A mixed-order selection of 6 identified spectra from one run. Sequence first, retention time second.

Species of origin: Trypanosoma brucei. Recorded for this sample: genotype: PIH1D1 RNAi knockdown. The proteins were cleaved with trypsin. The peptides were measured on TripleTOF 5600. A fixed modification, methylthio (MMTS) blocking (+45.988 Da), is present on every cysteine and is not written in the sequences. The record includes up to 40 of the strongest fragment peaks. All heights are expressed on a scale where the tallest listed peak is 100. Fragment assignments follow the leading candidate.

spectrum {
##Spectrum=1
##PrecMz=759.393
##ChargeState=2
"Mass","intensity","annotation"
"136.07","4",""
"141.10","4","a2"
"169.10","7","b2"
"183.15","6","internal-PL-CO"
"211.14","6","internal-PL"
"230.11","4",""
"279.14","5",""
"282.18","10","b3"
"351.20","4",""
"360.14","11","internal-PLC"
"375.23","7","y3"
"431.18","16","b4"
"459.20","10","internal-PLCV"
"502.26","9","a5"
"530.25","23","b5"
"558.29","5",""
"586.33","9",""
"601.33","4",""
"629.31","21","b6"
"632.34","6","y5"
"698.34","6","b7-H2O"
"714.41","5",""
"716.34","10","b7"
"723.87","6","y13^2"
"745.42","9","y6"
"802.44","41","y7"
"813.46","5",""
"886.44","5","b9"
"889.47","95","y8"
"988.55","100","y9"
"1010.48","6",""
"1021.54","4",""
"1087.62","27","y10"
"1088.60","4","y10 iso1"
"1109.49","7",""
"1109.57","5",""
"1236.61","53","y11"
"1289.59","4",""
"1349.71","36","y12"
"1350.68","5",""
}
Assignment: APLCVVSGLQEVTR
Probability correct: 0.99
Next best: none
tR = 46.2 min

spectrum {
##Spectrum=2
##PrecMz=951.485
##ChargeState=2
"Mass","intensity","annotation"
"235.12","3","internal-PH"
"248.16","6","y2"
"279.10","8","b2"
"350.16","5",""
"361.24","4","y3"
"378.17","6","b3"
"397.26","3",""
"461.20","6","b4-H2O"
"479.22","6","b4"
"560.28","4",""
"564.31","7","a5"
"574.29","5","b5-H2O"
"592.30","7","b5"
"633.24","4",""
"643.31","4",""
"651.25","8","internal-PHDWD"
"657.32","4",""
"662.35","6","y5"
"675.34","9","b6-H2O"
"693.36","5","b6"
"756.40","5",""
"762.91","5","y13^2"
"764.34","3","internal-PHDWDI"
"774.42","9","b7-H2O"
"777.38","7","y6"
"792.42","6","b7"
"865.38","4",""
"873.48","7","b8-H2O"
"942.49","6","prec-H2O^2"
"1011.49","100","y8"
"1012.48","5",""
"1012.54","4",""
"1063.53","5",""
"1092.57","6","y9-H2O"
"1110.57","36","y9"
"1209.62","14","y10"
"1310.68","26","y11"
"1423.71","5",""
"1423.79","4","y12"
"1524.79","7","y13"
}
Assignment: YDVTLTVVPHDWDITK
Probability correct: 0.99
Next best: none
tR = 46.3 min

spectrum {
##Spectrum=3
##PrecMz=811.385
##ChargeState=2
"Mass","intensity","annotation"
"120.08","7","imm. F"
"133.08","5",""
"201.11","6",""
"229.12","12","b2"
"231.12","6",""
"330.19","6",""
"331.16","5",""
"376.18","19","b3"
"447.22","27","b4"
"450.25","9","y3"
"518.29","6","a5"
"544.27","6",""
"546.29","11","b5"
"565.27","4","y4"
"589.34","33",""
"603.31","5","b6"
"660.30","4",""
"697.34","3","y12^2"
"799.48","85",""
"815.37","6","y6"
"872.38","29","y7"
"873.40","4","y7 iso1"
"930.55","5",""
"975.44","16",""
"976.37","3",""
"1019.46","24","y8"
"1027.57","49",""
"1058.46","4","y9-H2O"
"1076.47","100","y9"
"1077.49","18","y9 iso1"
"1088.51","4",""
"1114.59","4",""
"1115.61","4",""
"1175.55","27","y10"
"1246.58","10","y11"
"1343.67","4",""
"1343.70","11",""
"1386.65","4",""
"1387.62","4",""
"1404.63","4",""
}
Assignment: DLFAVGFGSYDFQR
Probability correct: 0.99
Next best: none
tR = 56.6 min

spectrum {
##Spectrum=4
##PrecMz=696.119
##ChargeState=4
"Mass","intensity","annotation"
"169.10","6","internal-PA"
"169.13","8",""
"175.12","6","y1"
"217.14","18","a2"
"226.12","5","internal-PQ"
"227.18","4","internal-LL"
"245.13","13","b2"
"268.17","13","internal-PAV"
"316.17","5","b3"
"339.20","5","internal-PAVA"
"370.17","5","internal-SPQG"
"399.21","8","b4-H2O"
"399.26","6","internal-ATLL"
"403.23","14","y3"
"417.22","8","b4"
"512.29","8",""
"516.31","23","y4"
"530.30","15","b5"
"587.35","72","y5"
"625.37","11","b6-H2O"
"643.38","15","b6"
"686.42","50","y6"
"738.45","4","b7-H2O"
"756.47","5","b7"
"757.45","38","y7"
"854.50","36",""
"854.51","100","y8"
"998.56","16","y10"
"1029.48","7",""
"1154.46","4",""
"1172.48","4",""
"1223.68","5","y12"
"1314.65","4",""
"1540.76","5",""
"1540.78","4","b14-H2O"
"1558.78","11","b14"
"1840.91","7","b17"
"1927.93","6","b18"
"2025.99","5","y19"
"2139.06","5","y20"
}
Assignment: IMATLLLMQTMHSSPQGSPAVAILDR
Probability correct: 0.99
Next best: none
tR = 55.2 min

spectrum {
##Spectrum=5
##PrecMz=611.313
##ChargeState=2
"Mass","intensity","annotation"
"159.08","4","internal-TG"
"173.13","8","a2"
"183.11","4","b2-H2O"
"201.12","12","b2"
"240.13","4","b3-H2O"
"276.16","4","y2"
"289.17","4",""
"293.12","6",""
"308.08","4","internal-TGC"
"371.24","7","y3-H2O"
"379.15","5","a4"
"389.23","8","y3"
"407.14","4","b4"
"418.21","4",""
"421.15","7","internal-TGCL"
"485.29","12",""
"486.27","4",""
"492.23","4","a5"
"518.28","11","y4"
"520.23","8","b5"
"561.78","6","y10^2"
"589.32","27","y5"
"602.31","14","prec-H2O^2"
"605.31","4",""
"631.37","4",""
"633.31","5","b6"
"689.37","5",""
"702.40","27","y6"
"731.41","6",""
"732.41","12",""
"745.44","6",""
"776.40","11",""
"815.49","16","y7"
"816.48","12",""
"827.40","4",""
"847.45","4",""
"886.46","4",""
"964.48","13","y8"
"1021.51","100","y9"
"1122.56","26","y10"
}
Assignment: VTGCLLAELEK
Probability correct: 0.99
Next best: none
tR = 46.7 min

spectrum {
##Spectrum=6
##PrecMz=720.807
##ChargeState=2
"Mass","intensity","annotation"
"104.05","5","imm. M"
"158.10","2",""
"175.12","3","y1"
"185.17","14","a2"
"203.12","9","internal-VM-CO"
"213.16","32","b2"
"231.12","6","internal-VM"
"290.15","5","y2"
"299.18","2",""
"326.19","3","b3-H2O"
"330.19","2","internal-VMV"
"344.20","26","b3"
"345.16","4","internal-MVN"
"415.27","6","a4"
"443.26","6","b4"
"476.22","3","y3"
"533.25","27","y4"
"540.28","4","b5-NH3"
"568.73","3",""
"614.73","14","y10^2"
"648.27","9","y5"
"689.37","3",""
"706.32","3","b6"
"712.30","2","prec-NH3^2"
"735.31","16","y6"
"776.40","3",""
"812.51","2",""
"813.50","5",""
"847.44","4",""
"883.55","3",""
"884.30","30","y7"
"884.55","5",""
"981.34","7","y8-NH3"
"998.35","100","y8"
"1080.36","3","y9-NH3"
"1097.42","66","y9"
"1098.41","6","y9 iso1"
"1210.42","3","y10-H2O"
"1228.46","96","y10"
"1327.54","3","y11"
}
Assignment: LVMVNCSDGWDR
Probability correct: 0.99
Next best: none
tR = 44.9 min